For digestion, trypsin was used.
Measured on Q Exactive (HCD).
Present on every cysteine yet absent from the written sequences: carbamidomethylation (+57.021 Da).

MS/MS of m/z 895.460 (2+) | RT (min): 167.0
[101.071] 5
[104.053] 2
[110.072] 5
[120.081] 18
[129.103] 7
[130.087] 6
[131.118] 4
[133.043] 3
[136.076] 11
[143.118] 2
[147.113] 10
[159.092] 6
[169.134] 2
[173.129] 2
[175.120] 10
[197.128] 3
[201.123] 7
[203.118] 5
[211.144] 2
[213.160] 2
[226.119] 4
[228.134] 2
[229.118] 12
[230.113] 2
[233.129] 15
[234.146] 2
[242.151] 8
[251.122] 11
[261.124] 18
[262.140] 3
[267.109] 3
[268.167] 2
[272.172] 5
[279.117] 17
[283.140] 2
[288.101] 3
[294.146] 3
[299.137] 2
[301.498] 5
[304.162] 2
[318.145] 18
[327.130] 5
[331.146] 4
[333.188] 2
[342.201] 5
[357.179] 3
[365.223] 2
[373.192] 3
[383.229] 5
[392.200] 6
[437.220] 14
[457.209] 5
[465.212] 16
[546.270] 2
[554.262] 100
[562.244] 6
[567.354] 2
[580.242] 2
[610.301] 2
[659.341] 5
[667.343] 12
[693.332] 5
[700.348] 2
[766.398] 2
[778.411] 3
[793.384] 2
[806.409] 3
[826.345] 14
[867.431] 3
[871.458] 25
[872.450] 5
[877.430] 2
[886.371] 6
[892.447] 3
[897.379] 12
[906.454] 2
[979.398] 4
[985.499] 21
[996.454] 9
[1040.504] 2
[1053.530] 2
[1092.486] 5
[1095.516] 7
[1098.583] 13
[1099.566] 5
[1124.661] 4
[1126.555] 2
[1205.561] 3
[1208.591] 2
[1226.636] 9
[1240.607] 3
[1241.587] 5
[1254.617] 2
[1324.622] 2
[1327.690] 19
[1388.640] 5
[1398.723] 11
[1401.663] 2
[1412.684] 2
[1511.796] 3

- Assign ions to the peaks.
  101.071: imm. Q
104.053: imm. M
120.081: imm. F
175.120: y1
251.122: a2
279.117: b2
304.162: y2
342.201: LVE internal
392.200: b3
546.270: b5-H2O
562.244: y4
871.458: y7
985.499: y8
1098.583: y9
1226.636: y10
1327.690: y11
1398.723: y12
1511.796: y13

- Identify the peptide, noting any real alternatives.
  1. FMLATQLNPLVEEER (prob. 0.99)

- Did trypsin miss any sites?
  No site was missed.